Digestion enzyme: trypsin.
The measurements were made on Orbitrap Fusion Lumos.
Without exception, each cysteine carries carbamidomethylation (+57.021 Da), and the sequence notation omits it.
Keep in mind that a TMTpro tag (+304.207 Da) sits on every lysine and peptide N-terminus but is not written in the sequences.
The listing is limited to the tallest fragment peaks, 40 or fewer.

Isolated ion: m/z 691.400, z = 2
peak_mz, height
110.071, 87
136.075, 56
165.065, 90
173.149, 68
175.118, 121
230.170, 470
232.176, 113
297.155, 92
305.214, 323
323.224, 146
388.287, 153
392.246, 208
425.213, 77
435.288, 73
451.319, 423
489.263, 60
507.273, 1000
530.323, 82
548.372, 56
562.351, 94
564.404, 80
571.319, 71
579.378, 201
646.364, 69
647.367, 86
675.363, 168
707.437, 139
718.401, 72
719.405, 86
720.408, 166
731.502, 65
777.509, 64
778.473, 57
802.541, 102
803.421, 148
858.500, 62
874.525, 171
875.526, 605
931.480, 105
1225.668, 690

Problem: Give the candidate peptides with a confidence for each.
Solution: SDPAQQK, probability 0.99

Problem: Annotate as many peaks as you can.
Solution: b2 = 507.27, y5 = 875.53, y1 = 451.32, whole tag = 305.21, b1 = 392.25, y2 = 579.38, b4 = 675.36, b5 = 803.42, y3 = 707.44, b6 = 931.48, y2-NH3 = 562.35, internal PAQ = 297.16, a4 = 647.37, internal PAQQ = 425.21, y5-NH3 = 858.50, b2-H2O = 489.26, y4 = 778.47

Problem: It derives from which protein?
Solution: AN1-type zinc finger protein 2B (Zfand2b, Q91X58), residues 86 to 92.